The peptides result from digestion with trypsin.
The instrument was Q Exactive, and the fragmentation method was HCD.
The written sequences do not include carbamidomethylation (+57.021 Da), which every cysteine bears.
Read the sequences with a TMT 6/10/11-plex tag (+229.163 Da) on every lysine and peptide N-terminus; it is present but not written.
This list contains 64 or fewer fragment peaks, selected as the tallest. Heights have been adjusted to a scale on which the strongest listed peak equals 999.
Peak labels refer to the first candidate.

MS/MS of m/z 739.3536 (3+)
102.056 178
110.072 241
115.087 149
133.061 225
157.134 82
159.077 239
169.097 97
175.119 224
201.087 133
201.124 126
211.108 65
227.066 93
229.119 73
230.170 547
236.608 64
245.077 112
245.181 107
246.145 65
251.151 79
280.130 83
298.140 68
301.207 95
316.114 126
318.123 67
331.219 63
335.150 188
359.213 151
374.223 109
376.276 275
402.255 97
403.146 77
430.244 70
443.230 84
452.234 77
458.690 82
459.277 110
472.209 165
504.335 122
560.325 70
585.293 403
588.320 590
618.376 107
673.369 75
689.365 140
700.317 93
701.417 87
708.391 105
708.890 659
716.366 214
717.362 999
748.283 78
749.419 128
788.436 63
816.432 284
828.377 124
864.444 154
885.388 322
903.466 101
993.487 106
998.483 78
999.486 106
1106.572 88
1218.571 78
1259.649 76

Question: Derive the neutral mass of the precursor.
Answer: A neutral mass of 2215.039 Da follows from (m/z − 1.00728) × 3.

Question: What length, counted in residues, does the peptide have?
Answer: 19 residues long.

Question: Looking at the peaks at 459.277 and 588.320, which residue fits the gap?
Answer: Subtraction gives 129.043, which matches the residue mass of glutamate (E) (129.043).

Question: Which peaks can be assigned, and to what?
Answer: y1+ +R (175.119) | y2+ +C (335.150) | y3+ +H (472.209) | y3++ (236.608) | y4+ +L (585.293) | y5+ +D (700.317) | y7+ +GA (828.377) | y9+ +LG (998.483) | b1+ +A (301.207) | b2+ +T (402.255) | b3+ +G (459.277) | b4+ +E (588.320) | b5+ +E (717.362) | b6+ +V (816.432) | b7+ +S (903.466) | b10+ +AED (1218.571) | y2-NH3+ (318.123) | a4+ (560.325) | a5+ (689.365) | a6+ (788.436) | int TG (159.077) | int AE (201.087) | int EV-CO (201.124) | int EV-H2O (211.108) | int ED-H2O (227.066) | int EV (229.119) | int ED (245.077) | int LH (251.151) | int GEE (316.114) | int SAED (403.146) | Imm-E (102.056) | Imm-H (110.072) | whole tag (230.170)

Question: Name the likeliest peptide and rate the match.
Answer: ATGEEVSAEDLGGADLHCR
Certainty: high
Other candidates: nothing close